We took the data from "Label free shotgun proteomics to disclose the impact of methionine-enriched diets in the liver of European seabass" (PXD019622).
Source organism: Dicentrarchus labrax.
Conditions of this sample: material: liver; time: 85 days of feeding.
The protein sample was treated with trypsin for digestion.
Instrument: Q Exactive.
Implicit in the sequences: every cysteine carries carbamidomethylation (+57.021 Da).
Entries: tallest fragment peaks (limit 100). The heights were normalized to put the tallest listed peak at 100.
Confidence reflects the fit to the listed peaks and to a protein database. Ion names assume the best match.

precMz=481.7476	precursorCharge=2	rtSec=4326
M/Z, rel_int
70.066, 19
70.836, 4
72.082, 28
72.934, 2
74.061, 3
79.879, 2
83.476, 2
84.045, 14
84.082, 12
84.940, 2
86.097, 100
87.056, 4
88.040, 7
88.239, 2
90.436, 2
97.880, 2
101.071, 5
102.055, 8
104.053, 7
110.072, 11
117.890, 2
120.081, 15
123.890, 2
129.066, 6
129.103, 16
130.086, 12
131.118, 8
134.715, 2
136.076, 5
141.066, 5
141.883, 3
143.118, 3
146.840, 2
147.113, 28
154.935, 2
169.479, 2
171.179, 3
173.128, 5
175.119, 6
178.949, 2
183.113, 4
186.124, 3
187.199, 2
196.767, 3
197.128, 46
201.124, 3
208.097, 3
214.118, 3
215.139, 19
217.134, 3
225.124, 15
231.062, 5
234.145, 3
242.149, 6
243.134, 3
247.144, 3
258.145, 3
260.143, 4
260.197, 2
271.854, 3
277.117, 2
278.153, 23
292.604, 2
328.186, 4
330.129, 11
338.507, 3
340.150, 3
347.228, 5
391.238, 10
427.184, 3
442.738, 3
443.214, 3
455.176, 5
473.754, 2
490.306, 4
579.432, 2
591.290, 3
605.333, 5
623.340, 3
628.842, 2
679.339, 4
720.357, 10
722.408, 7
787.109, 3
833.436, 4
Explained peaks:
72.082 → V immonium
84.045 → E-H2O immonium
84.082 → K-NH3 immonium
86.097 → L/I immonium
88.040 → D immonium
102.055 → a1
104.053 → M immonium
129.103 → y1-H2O
130.086 → y1-NH3
147.113 → y1
215.139 → a2
225.124 → b2-H2O
231.062 → internal-DD
243.134 → b2
260.143 → y2-H2O
278.153 → y2
328.186 → internal-DVL
330.129 → internal-DDV
340.150 → b3-H2O
391.238 → y3
443.214 → internal-LDDV
455.176 → b4-H2O
490.306 → y4
605.333 → y5
720.357 → y6
833.436 → y7
ID: ELDDVLMK - 0.99
Modified residues: none
Chemical formula: C41H71N9O15S
Calculated mass: 961.4790 Da
Explained intensity: 57%
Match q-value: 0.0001
Precursor neutral mass: 961.481 Da
Order not shown by the fragments: none